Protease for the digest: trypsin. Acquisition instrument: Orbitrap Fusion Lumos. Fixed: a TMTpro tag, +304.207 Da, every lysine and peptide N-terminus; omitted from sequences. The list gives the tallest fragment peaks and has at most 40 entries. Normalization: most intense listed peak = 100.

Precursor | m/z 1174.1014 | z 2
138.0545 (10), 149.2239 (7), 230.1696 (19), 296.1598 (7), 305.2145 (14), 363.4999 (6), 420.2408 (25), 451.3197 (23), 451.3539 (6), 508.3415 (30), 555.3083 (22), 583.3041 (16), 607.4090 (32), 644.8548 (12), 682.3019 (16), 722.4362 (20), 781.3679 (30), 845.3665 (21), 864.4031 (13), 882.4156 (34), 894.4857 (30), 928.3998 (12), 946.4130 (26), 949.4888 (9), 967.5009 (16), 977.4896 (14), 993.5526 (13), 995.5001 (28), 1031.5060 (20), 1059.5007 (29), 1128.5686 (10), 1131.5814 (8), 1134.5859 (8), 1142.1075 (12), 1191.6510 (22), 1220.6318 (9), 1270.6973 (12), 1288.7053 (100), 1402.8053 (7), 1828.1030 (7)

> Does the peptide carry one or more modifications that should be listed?
Reportable modification: yes; oxidation on M3.

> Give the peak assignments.
451.3197 y1 +K, 508.3415 y2 +G, 607.4090 y3 +V, 722.4362 y4 +D, 894.4857 y6 +GD, 993.5526 y7 +V, 1191.6510 y9 +PT, 1288.7053 y10 +P, 644.8548 y10^2, 420.2408 b1 +D, 583.3041 b2 +Y, 845.3665 b4 +M[Oxidation]D, 946.4130 b5 +T, 1059.5007 b6 +L, 1270.6973 y10-H2O, 781.3679 b4-CH4SO, 882.4156 b5-CH4SO, 928.3998 b5-H2O, 995.5001 b6-CH4SO, 555.3083 a2, 1031.5060 a6, 1142.1075 precursor-CH4SO^2, 296.1598 PPT internal, 305.2145 tag ion

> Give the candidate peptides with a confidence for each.
DYM[Oxidation]DTLPPTVGDDVGK
Confidence: very high, 99%

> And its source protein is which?
Cleavage and polyadenylation specificity factor subunit 6 (Cpsf6, Q6NVF9), residues 51 to 66.